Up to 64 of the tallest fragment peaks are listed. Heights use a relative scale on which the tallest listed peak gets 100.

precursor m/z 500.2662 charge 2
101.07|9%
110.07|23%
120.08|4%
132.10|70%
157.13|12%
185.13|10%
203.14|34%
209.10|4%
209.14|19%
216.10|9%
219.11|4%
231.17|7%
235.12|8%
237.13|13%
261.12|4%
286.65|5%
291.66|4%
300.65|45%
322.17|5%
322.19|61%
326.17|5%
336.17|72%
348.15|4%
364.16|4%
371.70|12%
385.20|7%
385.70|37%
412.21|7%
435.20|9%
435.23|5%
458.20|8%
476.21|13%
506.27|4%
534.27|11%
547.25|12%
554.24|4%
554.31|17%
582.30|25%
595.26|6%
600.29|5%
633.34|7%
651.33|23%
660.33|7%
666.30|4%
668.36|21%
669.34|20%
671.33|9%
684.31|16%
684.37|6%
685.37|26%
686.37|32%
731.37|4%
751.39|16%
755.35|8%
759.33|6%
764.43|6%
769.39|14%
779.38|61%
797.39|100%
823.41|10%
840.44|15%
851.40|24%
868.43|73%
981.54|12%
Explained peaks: 797.39 b7, 868.43 b8, 132.10 y1, 779.38 b7-H2O, 322.19 b3, 203.14 y2, 582.30 b5, 851.40 b8-NH3, 110.07 imm(H), 669.34 b6, 554.31 a5, 840.44 a8, 769.39 a7, 476.21 int. PYSQ, 157.13 a2, 547.25 int. PYSQA, 185.13 b2, 216.10 int. SQ, 101.07 imm(Q), 235.12 int. HP, 660.33 y6-H2O, 326.17 b6-H2O 2+, 261.12 int. PY, 291.66 b5 2+, 209.10 int. AH, 348.15 int. PYS
Candidate: IAHPYSQAL [0.99]
Modified residues: none; Elemental formula: C46H70N12O13; Explained intensity: 56%; Cleavages seen: 6 of 8; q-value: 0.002; From protein: Transcription elongation factor SPT6 (SUPT6H, Q7KZ85); Position in protein: 977-985; Taxon: Homo sapiens; Order not fixed by the main ion series: I1-A2, P4-Y5

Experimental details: The sample was sourced from Homo sapiens. The sample: strain: CD4.221 HLA-C*03:03 transfectant; material: B cell line cells; treatment: HIV-1 NL4-3 infection; extract: HLA class I-bound peptides (W6/32 immunoprecipitation). These peptides were analyzed without prior protease digestion. Measured on Orbitrap Fusion Lumos.